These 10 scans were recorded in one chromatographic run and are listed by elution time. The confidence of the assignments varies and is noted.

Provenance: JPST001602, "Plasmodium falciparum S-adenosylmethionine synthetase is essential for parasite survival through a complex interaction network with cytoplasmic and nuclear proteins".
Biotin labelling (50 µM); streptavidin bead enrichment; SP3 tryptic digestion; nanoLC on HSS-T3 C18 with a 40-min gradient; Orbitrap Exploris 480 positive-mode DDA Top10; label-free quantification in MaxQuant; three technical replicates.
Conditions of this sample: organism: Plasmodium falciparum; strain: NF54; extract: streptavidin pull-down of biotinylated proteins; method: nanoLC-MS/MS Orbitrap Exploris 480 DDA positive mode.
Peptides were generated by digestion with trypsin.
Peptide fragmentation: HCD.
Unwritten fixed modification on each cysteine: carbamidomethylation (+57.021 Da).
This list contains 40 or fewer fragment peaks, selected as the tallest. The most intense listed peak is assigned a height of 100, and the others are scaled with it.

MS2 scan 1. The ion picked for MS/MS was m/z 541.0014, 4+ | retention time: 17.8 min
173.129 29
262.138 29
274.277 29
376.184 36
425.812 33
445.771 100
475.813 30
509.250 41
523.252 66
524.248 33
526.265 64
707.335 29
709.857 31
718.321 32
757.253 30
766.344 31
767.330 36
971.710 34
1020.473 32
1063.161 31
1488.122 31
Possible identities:
  KNEHVLNTDTENNEFNDK (prob. 90%)
Precursor mass error: +2.1 ppm
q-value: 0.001
Identified fragments: y2 262.138; y3 376.184; b4 509.250; y4 523.252; b9++ 526.265; y6 766.344

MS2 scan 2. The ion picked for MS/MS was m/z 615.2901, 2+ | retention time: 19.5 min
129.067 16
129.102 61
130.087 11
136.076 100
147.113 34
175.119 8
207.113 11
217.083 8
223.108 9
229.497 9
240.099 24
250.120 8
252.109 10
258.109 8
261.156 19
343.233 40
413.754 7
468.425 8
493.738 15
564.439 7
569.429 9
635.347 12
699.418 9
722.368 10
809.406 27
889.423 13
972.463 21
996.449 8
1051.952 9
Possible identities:
  EQYSSYEPVK (prob. 99%)
Precursor mass error: +3.6 ppm
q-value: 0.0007
Identified fragments: y1-H2O 129.102; y1-NH3 130.087; imm Y 136.076; y1 147.113; b2-H2O 240.099; b2 258.109; y3 343.233; y5 635.347; y6 722.368; y7 809.406; y8 972.463

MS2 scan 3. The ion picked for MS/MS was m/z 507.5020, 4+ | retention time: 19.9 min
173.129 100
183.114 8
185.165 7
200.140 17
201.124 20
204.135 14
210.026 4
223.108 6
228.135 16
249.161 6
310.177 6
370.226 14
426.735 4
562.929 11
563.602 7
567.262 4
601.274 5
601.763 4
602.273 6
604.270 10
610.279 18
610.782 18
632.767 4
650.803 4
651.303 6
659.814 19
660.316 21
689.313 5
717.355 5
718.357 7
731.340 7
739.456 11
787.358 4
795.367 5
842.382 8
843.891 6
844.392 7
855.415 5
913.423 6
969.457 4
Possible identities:
  INIPQGDNKEEHDNIYK (prob. 90%)
Precursor mass error: +1.6 ppm
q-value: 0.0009
Identified fragments: a2 200.140; b2 228.135; y2 310.177; y14+++ 562.929; y12++ 731.340; y13++ 795.367; y14++ 843.891; y14++ 13C 844.392

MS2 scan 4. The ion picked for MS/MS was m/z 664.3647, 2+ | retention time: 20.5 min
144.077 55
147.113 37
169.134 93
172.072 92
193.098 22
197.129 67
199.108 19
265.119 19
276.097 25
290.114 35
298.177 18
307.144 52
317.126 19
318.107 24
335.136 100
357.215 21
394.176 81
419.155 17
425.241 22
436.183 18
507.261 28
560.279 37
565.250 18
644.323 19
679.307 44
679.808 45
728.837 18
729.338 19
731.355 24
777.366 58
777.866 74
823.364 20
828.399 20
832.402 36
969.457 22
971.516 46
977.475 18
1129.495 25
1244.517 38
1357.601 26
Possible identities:
  KLDPIGQVNTDK (prob. 60%)
Identified fragments: y1 147.113; b3 357.215; y9 971.516
Apparently also in the isolation window: NGYTPVLDCHTSHISCK/3 at m/z 663.64, with b2 172.072; y2 307.144; b3 335.136; y3 394.176; b4 436.183; y4 507.261; y5 644.323; y6 731.355; y7 832.402; y8 969.457; y9 1129.495; y10 1244.517; y11 1357.601

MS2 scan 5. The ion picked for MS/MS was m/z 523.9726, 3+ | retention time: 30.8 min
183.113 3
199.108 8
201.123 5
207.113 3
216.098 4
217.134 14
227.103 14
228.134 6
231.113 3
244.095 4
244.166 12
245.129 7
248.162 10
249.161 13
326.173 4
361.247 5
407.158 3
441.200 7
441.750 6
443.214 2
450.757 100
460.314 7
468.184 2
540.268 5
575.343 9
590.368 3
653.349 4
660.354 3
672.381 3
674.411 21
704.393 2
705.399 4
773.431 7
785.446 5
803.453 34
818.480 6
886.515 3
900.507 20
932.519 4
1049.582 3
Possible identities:
  KVLDLESIHFIQK (prob. 60%)
Identified fragments: y5 672.381; b7 785.446
Apparently also in the isolation window: FPEVDVLTK/2 at m/z 524.29, with b2 245.129; y2 248.162; y3 361.247; y4 460.314; y5 575.343; y6 674.411; y7 803.453; y8 900.507

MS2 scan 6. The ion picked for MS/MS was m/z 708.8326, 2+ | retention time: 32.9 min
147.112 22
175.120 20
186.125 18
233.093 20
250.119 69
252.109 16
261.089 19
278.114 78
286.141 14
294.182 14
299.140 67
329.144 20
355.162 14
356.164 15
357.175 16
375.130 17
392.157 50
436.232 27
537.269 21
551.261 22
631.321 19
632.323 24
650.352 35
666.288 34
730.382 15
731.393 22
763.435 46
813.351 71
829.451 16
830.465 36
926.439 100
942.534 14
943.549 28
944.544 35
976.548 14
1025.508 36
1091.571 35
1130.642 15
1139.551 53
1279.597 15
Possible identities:
  NYNVLFDDNFR (prob. 99%)
Precursor mass error: +2.6 ppm
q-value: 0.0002
Identified fragments: y1 175.120; a2 250.119; b2-NH3 261.089; b2 278.114; b3-NH3 375.130; b3 392.157; y3 436.232; y4 551.261; y5 666.288; y6 813.351; y7 926.439; y8 1025.508; y9 1139.551
Apparently also in the isolation window: DGISVIVVGGDINR/2 at m/z 707.39, with b3 286.141; y6 631.321; y7 730.382; y8 829.451; y9 942.534

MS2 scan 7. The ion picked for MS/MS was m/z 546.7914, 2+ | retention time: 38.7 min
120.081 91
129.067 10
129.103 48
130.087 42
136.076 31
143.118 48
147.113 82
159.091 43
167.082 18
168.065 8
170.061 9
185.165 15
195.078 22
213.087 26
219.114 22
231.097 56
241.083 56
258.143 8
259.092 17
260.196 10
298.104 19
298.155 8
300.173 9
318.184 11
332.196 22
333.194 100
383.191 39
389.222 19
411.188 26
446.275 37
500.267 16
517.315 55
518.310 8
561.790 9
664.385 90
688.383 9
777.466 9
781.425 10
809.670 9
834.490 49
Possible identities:
  EEGLFALWK (prob. 99%)
Precursor mass error: +2.8 ppm
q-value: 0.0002
Identified fragments: imm F 120.081; y1-H2O 129.103; y1-NH3 130.087; y1 147.113; imm W 159.091; FA internal 219.114; a2 231.097; b2-H2O 241.083; b2 259.092; b3-H2O 298.104; LW internal 300.173; GLF internal 318.184; LFA internal 332.196; y2 333.194; GLFA internal 389.222; b4-H2O 411.188; y3 446.275; y4 517.315; y5 664.385; y6 777.466; y7 834.490

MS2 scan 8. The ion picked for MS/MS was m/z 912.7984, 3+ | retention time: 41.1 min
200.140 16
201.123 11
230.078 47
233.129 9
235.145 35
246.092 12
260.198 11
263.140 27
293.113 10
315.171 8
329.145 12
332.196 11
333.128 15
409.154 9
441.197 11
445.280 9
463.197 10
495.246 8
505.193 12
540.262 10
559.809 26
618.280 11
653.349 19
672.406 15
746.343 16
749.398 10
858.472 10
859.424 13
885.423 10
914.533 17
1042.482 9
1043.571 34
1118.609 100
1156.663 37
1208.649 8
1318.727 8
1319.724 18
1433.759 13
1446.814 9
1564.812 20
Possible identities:
  DNVTLNNNQYELSLPYDEIQLIK (prob. 90%)
Precursor mass error: +2.9 ppm
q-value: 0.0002
Identified fragments: b2 230.078; y2 260.198; b3 329.145; PYDE internal 505.193; y9++ 559.809; PYDEI internal 618.280; y9 1118.609; y11 1318.727

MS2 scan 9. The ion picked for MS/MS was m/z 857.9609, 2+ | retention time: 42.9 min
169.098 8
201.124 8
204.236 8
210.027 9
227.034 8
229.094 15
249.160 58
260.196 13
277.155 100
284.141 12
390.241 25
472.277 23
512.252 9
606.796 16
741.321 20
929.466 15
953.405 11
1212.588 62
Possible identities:
  YIILPWIDNDPDIK (prob. 90%)
Precursor mass error: +5.5 ppm
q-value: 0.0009
Identified fragments: a2 249.160; y2 260.196; b2 277.155; PW internal 284.141; b3 390.241; y4 472.277; PWID internal 512.252; y10++ 606.796; PWIDND internal 741.321; y8 929.466; y10 1212.588

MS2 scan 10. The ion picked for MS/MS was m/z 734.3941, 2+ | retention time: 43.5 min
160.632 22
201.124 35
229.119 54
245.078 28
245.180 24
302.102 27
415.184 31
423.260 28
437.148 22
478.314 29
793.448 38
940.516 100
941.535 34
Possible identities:
  LDEGLFGALEYLK (prob. 90%)
Precursor mass error: +5.4 ppm
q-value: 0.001
Identified fragments: a2 201.124; b2 229.119; DE internal 245.078; DEG internal 302.102; b4 415.184; y3 423.260; y7 793.448; y8 940.516